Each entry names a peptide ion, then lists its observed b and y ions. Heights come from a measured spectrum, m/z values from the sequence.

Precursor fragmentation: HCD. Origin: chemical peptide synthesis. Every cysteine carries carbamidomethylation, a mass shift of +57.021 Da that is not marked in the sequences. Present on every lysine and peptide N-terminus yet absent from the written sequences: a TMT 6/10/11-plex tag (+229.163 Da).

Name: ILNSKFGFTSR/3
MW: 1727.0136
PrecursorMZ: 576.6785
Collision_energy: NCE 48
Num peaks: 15
175.119 889 y1+
262.151 200 y2+
343.254 999 b1+
363.199 120 y3+
456.338 509 b2+
507.839 340 b5++
510.267 90 y4+
567.289 210 y5+
570.381 440 b3+
579.827 30 y8++
581.373 60 b6++
609.884 70 b7++
657.413 240 b4+
714.357 210 y6+
1158.647 30 y8+

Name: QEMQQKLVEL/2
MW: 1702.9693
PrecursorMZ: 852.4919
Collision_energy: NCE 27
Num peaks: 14
358.229 120 b1+
487.271 110 b2+
616.347 160 b6++
618.312 50 b3+
672.889 420 b7++
722.423 999 b8++
746.370 40 b4+
786.945 899 b9++
830.555 50 y5+
874.429 60 b5+
958.613 40 y6+
1086.672 20 y7+
1217.713 50 y8+
1346.755 40 y9+

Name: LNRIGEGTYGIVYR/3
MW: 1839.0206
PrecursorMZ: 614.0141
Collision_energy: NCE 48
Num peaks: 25
175.119 999 y1+
307.203 110 b3++
338.182 160 y2+
343.254 340 b1+
392.256 20 b5++
437.251 130 y3+
456.777 80 b6++
457.297 230 b2+
485.288 70 b7++
535.811 150 b8++
550.335 50 y4+
607.356 220 y5+
613.398 20 b3+
617.343 130 b9++
645.854 220 b10++
770.420 90 y6+
871.467 20 y7+
912.546 20 b6+
928.489 80 y8+
1057.531 20 y9+
1070.616 30 b8+
1114.553 80 y10+
1227.637 30 y11+
1233.679 10 b9+
1290.700 40 b10+

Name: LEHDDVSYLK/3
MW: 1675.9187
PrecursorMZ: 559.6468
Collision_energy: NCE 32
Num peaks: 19
305.182 90 b3++
343.254 20 b1+
362.695 190 b4++
376.276 320 y1+
420.208 999 b5++
469.743 120 b6++
472.297 110 b2+
489.360 330 y2+
513.259 120 b7++
594.790 10 b8++
609.356 40 b3+
652.423 200 y3+
724.383 30 b4+
739.455 350 y4+
838.524 50 y5+
839.410 80 b5+
938.478 20 b6+
953.551 30 y6+
1025.510 20 b7+